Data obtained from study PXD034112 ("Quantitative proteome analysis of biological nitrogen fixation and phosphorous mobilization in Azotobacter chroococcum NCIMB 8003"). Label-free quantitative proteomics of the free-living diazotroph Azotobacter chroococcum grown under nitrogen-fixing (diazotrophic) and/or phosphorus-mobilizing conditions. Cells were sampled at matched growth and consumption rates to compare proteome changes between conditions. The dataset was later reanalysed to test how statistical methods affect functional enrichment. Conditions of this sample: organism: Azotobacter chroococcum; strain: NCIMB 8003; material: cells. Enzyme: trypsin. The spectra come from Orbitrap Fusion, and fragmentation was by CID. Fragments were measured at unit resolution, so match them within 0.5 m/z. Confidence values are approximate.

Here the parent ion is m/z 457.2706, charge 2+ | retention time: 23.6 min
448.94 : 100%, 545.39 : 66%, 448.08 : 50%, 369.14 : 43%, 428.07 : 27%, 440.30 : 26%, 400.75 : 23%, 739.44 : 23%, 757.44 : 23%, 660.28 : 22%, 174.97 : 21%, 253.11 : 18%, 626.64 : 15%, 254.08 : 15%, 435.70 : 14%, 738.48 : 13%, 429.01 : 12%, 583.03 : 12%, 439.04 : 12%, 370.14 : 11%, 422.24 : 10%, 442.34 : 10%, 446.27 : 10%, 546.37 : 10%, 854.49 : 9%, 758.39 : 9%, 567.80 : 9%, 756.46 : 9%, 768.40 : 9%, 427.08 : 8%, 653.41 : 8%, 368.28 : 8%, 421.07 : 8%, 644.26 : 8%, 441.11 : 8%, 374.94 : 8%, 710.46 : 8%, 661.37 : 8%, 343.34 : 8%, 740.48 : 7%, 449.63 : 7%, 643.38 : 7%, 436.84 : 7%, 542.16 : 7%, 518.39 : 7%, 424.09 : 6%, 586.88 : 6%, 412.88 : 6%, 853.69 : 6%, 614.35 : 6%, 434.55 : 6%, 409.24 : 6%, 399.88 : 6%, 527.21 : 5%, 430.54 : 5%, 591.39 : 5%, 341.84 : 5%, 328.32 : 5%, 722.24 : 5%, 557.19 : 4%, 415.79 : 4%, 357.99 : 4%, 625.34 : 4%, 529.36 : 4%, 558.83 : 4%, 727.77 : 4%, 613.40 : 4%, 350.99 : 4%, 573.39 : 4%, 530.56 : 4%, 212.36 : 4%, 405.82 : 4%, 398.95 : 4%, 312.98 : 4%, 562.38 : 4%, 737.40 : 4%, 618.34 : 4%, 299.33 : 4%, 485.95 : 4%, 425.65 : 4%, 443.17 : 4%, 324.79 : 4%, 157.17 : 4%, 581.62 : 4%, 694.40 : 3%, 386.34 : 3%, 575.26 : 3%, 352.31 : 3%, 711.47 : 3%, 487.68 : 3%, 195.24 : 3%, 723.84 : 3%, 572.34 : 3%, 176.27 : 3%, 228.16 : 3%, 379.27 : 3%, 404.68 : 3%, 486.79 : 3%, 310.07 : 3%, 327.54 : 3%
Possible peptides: {"RPDGSIIR": "95%"}
Modified residues: none
Calculated monoisotopic mass: 912.5141 Da
Error: +13.7 ppm
Matched intensity: 30%
Peak assignments: 174.97 -> y1, 545.39 -> y5, 660.28 -> y6, 757.44 -> y7, 369.14 -> b3, 739.44 -> b7, 409.24 -> b4-17, 448.08 -> precursor-18(2+), 370.14 -> b3 isotope, 546.37 -> y5 isotope, 661.37 -> y6 isotope, 740.48 -> b7 isotope, 758.39 -> y7 isotope